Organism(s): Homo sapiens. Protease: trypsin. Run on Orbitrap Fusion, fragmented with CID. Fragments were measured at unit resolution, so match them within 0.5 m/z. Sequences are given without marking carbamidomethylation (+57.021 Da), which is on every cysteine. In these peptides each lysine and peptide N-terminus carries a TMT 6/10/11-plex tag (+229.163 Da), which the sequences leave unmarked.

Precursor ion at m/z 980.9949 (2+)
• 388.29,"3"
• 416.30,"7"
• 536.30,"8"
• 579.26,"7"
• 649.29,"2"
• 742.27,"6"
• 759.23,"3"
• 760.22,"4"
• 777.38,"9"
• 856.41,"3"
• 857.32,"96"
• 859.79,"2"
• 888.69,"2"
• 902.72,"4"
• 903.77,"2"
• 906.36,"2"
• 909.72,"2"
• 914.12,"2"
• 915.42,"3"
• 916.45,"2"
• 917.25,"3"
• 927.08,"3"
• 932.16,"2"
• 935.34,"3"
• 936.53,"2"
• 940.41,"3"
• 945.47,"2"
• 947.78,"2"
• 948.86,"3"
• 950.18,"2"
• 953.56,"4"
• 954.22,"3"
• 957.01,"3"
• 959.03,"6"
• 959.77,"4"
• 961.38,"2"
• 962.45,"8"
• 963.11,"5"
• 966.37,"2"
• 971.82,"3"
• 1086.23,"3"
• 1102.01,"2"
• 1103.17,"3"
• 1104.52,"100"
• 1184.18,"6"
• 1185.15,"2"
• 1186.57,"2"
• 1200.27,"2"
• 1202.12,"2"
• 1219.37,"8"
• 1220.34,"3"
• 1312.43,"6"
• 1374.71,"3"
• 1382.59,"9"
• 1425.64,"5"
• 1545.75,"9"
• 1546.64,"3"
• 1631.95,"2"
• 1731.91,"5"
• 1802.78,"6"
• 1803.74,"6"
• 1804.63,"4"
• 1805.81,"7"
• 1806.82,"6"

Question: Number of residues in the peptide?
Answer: The peptide has 11 residues.

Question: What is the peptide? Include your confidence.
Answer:
#1 WYYDPTEQICK (confidence 99%)

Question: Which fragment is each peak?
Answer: 388.29 is a1+, 416.30 is b1+, 536.30 is y2+, 579.26 is b2+, 649.29 is y3+, 742.27 is b3+, 777.38 is y4+, 857.32 is b4+, 906.36 is y5+, 1104.52 is y7+, 1219.37 is y8+, 1220.34 is y8+ isotope, 1312.43 is b8+, 1382.59 is y9+, 1425.64 is b9+, 1545.75 is y10+, 1546.64 is y10+ isotope

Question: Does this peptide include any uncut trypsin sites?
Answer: Missed cleavages: none.

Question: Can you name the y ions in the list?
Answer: y2, y3, y4, y5, y7, y8, y9 and y10.

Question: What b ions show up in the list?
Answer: b1, b2, b3, b4, b8 and b9.

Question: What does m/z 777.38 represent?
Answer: Peak m/z 777.38 -> y4+: the last 4 residues (QICK), charge 1+.